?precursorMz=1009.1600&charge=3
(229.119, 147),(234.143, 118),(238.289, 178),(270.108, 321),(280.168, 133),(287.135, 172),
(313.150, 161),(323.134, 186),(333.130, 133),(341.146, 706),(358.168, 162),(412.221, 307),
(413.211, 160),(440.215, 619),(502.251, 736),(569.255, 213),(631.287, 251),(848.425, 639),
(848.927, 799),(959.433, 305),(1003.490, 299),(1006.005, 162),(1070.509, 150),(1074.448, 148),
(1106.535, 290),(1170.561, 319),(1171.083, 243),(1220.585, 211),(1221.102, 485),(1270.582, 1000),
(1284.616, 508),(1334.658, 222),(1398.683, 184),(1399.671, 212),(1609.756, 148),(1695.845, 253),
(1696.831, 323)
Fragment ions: 502.251 y4, 631.287 y5, 959.433 y9, 1270.582 y12, 1398.683 y13, 1695.845 y16, 848.425 y16^2, 1006.005 y19^2, 1070.509 y20^2, 1170.561 y22^2, 1284.616 y24^2, 287.135 b3, 358.168 b4, 270.108 b3-17, 341.146 b4-17, 440.215 b5-17, 569.255 b6-17, 1609.756 b16-17, 229.119 internal VE, 848.927 y16^2+i
Peptide: QGTAVEVEAESLDPTVKPVDVGGDEPEEK isolated at M+1 [highly likely, 90%]
Modified residues: none | Monoisotopic mass: 3023.4459 Da | Explained intensity: 67% | Protein: Nuclear autoantigenic sperm protein (NASP, P49321) | Observed mass: 3024.458 Da (M+1 peak)

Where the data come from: Organism of origin: Homo sapiens. Conditions of this sample: material: erythroid cells differentiated from umbilical cord blood; fraction: SCX fraction 2; method: label-free, Q Exactive. Protein digestion was performed with trypsin. The experiment used HCD for fragmentation.